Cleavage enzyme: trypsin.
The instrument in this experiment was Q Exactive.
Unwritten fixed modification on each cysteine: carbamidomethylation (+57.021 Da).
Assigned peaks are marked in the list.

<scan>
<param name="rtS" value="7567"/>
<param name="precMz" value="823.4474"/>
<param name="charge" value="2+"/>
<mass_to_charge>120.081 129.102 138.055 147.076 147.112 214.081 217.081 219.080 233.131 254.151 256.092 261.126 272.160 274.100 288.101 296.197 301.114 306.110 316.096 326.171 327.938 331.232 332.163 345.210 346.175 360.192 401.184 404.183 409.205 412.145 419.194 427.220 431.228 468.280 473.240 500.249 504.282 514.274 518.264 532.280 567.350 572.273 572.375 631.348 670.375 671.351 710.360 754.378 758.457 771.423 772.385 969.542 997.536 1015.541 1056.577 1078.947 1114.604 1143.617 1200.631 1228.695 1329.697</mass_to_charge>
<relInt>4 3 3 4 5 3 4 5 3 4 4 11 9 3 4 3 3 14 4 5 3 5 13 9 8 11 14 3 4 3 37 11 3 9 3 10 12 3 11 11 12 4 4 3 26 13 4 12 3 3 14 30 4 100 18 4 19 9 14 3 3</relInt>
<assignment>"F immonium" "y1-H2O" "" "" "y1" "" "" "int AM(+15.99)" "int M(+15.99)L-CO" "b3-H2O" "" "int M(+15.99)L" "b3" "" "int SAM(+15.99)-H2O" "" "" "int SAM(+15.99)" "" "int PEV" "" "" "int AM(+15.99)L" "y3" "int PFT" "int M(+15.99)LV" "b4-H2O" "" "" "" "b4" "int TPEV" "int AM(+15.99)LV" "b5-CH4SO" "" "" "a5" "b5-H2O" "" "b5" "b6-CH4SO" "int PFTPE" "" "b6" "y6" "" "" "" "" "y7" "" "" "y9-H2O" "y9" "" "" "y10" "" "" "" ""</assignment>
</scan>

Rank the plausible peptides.
LSAM(+15.99)LVPFTPEVTPK
Confidence: 0.99
Probable second peptide in the scan: SSGSEGSSPNWLQALK (2+, m/z 824.40): 331.232 y3; 572.375 y5; 758.457 y6; 969.542 y8; 1056.577 y9; 1143.617 y10; 1200.631 y11